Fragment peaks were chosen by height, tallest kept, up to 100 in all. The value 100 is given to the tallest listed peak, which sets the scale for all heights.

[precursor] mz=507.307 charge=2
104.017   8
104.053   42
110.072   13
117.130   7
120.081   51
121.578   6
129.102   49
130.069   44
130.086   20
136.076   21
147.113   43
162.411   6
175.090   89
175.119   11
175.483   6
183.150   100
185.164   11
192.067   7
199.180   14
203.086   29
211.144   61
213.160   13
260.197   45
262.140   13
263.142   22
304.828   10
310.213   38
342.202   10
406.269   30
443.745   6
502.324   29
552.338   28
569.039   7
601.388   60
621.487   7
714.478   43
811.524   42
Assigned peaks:
  104.05 imm. M
  129.10 y1-H2O
  130.09 y1-NH3
  147.11 y1
  175.09 a2
  183.15 internal-PL-CO
  185.16 internal-LV-CO
  203.09 b2
  211.14 internal-PL
  213.16 internal-LV
  260.20 y2
  310.21 internal-PLV
  342.20 internal-VLE
  406.27 y7^2
  502.32 y4
  552.34 internal-PLVLE
  601.39 y5
  714.48 y6
  811.52 y7
Top hit: MAPLVLELK
Confidence: 0.99
Theoretical neutral mass: 1012.5991 Da; Matched intensity: 75%; Species: Bacillus subtilis; Precursor neutral mass: 1012.599 Da; Residues whose order the peaks leave open: M1-A2, L6-E7

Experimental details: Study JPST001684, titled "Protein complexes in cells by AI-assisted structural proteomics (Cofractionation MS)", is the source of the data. Taxon: Bacillus subtilis subsp. subtilis str. 168. The sample: strain: 168. The proteins had been digested by trypsin. Recorded on Q Exactive.